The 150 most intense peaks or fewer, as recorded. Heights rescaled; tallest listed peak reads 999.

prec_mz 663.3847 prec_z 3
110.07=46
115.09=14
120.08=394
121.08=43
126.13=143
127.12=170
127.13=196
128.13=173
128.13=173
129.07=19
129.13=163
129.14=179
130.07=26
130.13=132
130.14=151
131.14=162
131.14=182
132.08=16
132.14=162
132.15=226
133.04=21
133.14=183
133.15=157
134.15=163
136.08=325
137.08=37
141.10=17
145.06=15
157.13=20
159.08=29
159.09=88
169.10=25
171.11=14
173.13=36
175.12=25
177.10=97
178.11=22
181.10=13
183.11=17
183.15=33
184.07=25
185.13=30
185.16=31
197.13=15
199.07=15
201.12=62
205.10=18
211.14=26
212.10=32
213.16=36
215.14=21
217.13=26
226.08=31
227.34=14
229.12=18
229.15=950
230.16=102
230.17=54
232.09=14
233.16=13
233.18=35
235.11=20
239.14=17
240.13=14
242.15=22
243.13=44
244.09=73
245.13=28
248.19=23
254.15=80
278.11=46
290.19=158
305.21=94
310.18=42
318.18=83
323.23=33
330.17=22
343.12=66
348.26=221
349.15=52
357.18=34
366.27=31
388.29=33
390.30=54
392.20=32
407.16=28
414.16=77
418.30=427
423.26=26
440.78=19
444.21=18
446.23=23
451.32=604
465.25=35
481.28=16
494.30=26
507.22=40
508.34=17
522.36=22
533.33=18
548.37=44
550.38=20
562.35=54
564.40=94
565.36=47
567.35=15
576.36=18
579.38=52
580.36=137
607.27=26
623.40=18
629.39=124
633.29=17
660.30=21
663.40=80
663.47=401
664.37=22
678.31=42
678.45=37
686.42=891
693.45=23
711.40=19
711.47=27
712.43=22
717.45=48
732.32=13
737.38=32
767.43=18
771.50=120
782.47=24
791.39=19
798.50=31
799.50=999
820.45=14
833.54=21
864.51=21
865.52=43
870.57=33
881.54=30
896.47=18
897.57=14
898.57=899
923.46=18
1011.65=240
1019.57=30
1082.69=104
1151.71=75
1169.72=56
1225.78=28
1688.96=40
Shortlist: {"(tmtpro)-LPNGLVIASLENYAPL": 0.99}
Molecular formula: C86[13C]7H151N19[15N]2O26; Calculated mass: 1987.1315 Da; Mass error: +0.4 ppm; Intensity explained: 67%; Bonds covered: 10 of 15; Protein match: Cytochrome b-c1 complex subunit 2, mitochondrial (Uqcrc2, P32551); Location: 42-57; Species: Rattus norvegicus; Neutral mass: 1987.132 Da; Cleavage: one end was not made by the enzyme
Assignments:
126.13  reporter
127.12  reporter
127.13  reporter
128.13  reporter
128.13  reporter
129.13  reporter
129.14  reporter
130.13  reporter
130.14  reporter
131.14  reporter
131.14  reporter
132.14  reporter
132.15  reporter
133.14  reporter
133.15  reporter
134.15  reporter
136.08  imm. Y
137.08  imm. Y iso1
141.10  internal AP-CO
157.13  internal IA-CO
159.08  internal AS
169.10  internal AP
171.11  internal GL
173.13  internal SL-CO
183.11  internal SL-H2O
185.13  internal IA
185.16  internal LV-CO
201.12  internal SL
211.14  y2-H2O
212.10  internal PN
213.16  internal LV
215.14  internal LE-CO
226.08  internal EN-H2O
229.15  y2
230.16  y2 iso1
235.11  internal YA
243.13  internal LE
244.09  internal EN
278.11  internal NY
305.21  cleaved tag
330.17  internal SLE
349.15  internal NYA
357.18  internal LEN
390.30  a1
407.16  internal ENY
418.30  b1
444.21  internal SLEN
481.28  internal PNGLV
629.39  b3
686.42  b4
771.50  a5
782.47  b5-NH3
799.50  b5
870.57  a6
881.54  b6-NH3
898.57  b6
1011.65  b7
1082.69  b8
1151.71  b9-H2O
1169.72  b9
1688.96  b13

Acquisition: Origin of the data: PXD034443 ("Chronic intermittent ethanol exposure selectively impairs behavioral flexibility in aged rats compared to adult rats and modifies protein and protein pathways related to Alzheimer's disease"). Organism: Rattus norvegicus. Sample conditions: material: hippocampus; time: young adult (8 weeks old at start); tmt mix: ethanol gavage and water gavage rats; fraction: 12. The proteins had been digested by trypsin. Instrument | Q Exactive HF.